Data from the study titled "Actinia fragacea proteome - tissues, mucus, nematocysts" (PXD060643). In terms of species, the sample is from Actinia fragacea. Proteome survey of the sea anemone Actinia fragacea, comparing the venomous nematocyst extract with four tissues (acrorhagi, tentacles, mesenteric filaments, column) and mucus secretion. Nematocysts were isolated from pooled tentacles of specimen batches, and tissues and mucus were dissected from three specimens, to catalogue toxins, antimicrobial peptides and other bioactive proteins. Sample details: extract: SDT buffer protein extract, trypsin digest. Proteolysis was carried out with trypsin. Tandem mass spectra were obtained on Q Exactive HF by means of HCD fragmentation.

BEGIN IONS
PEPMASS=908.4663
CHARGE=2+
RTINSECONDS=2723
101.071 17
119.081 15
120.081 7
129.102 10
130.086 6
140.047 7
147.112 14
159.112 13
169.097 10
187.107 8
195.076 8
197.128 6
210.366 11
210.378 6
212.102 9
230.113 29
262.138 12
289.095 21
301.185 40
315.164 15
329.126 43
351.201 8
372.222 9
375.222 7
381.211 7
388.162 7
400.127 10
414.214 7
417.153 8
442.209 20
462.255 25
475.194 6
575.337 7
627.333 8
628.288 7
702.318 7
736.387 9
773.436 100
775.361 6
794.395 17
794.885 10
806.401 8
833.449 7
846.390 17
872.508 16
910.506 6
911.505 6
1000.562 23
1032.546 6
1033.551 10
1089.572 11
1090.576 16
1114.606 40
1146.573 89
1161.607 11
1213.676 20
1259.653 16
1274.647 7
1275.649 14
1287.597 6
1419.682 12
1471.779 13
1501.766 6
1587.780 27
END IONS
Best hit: SVQC[Carbamidomethyl]QVNGAVPTISIDK [0.99]
Chemical formula: C76H130N22O27S | Error: -0.9 ppm | Cleavages seen: 13 of 16 | Measured neutral mass: 1814.918 Da | Cleavage: one end was not made by the enzyme | Stretches of unproven order: S1-V2, G8-A9, P11-T12
Marked peaks: 147.11: y1, 262.14: y2, 375.22: y3, 462.26: y4, 575.34: y5, 773.44: y7, 872.51: y8, 1000.56: y10, 1114.61: y11, 1213.68: y12, 1501.77: y14, 187.11: b2, 315.16: b3, 475.19: b4, 702.32: b6, 129.10: y1-H2O, 130.09: y1-NH3, 806.40: y15-H2O++, 169.10: b2-H2O, 159.11: a2, 388.16: internal VQC[Carbamidomethyl], 417.15: internal QC[Carbamidomethyl]Q, 627.33: internal PTISID, 101.07: immonium Q